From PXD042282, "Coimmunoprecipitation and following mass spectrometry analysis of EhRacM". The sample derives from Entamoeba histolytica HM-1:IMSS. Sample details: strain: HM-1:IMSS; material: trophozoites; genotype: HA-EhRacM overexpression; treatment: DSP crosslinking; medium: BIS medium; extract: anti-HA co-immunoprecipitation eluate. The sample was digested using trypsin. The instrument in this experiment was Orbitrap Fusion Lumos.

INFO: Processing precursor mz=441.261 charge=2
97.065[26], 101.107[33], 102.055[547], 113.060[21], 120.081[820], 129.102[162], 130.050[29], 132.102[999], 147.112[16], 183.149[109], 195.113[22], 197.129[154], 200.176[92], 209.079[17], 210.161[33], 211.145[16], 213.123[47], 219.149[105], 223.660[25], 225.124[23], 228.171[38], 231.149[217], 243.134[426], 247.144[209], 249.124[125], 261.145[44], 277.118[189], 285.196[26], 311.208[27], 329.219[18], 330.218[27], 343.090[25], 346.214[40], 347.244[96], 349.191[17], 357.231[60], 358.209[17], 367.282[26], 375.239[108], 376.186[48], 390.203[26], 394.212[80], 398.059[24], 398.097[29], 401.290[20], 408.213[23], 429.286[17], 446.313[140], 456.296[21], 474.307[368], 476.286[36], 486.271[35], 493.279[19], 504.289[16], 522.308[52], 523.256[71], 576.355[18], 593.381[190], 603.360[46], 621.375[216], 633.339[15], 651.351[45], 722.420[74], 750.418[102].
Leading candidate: KVFVFEL
ID confidence: firm
Mods: none; Elemental formula: C45H68N8O10; Calculated monoisotopic mass: 880.5058 Da; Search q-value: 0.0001; Source protein: Glycosyltransferase, putative (EHI_085980, C4M353); Position in protein: 1369-1375; Residues whose order the peaks leave open: K1-V2
Peak annotations: y1+ at 132.102, immonium F at 120.081, immonium E at 102.055, y2-H2O+ at 243.134, b4+ at 474.307, b5+ at 621.375, internal VF at 247.144, a5+ at 593.381, internal FE at 277.118, a4+ at 446.313, internal FE-CO at 249.124, b3+ at 375.239, internal VF-CO at 219.149, b6+ at 750.418, a3+ at 347.244, a2+ at 200.176, internal FVF at 394.212, a6+ at 722.420, internal FVFE at 523.256, b3-H2O+ at 357.231, internal VFE at 376.186, b5-H2O+ at 603.360, y2+ at 261.145, internal VFV at 346.214, b2+ at 228.171, b2-H2O+ at 210.161, a1+ at 101.107, y3-H2O+ at 390.203, y3+ at 408.213, b4-H2O+ at 456.296, internal VFVF at 493.279, b3-NH3+ at 358.209, b2-NH3+ at 211.145